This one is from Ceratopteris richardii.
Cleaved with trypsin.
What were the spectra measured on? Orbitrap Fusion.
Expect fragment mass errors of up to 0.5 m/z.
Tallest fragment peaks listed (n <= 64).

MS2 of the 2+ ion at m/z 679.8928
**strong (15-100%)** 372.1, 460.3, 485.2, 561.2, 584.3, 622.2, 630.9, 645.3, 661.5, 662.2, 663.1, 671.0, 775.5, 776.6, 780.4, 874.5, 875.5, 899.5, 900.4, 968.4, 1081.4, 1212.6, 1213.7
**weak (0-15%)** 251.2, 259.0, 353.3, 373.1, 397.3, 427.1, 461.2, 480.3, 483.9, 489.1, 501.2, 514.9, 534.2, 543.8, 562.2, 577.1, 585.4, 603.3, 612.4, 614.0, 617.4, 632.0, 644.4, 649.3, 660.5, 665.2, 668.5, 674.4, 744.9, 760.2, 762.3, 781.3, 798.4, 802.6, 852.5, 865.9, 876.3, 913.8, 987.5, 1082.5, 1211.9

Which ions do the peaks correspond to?
- 874.5: y8
- 1212.6: b11
- 899.5: b8
- 460.3: y4
- 775.5: y7
- 671.0: parent-H2O 2+
- 485.2: b4
- 561.2: y5
- 1213.7: b11 M+1
- 584.3: b5
- 780.4: b7-H2O
- 372.1: b3
- 776.6: y7 M+1
- 900.4: b8 M+1
- 875.5: y8 M+1
- 968.4: b9-H2O
- 562.2: y5 M+1
- 781.3: b7-H2O M+1
- 674.4: y6
- 798.4: b7
- 461.2: y4 M+1
- 585.4: b5 M+1

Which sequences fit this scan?
[+42.0106]-AEEIVTLTSLIK (confidence 99%)

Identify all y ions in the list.
y4, y5, y6, y7 and y8.